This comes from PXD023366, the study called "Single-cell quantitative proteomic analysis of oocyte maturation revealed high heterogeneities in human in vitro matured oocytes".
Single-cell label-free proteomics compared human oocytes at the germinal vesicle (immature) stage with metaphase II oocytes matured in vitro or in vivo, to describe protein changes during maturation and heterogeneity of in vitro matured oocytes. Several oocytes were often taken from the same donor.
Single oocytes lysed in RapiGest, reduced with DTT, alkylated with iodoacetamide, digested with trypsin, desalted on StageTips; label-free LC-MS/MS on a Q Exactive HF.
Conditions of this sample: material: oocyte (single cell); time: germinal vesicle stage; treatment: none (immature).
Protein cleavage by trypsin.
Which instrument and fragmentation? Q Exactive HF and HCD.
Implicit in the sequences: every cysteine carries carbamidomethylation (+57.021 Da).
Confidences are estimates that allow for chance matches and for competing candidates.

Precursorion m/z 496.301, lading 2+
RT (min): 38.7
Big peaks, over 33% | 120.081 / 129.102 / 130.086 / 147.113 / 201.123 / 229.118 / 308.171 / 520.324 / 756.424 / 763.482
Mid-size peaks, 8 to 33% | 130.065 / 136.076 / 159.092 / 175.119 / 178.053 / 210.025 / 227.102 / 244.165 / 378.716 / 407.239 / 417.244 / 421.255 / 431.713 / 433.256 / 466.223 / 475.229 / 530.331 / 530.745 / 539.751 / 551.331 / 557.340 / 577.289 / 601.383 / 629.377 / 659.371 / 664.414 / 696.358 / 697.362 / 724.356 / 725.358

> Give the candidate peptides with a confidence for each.
VEVLGHLPK, near certain

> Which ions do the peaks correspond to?
y1 +K 147.113
y2 +P 244.165
y5 +GHL 551.331
y6 +L 664.414
y7 +V 763.482
b2 +VE 229.118
y1-H2O 129.102
y1-NH3 130.086
a2 201.123
int. LGH 308.171
int. VLGH 407.239
int. LGHL 421.255